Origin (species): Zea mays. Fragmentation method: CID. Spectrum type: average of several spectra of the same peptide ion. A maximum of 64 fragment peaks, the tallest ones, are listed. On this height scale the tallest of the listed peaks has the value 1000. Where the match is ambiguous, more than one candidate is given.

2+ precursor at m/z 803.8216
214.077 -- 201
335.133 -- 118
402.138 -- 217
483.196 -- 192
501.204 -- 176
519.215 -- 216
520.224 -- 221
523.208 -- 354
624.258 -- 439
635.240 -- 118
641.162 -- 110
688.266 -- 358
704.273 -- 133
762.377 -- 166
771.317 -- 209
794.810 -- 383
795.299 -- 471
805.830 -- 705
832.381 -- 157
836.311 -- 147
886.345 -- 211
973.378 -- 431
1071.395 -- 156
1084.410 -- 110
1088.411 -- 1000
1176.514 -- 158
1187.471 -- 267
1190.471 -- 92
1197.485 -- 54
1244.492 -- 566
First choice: GSSMGVDSDFTSEC[Carbamidomethyl]K
How sure: very strong, 99%
Alternative assignments: none in contention
Elemental formula: C63H99N17O28S2 | Calculated monoisotopic mass: 1605.6287 Da | Bonds covered: 9 of 14
Peak labels: 523.208 [y4]; 624.258 [y5]; 771.317 [y6]; 886.345 [y7]; 973.378 [y8]; 1088.411 [y9]; 1187.471 [y10]; 1244.492 [y11]; 688.266 [y12^2]; 519.215 [b6]; 1084.410 [b11]; 1071.395 [y9-NH3]; 214.077 [b3-H2O]; 402.138 [b5-H2O]; 501.204 [b6-H2O]; 794.810 [p-H2O^2]; 795.299 [p-NH3^2]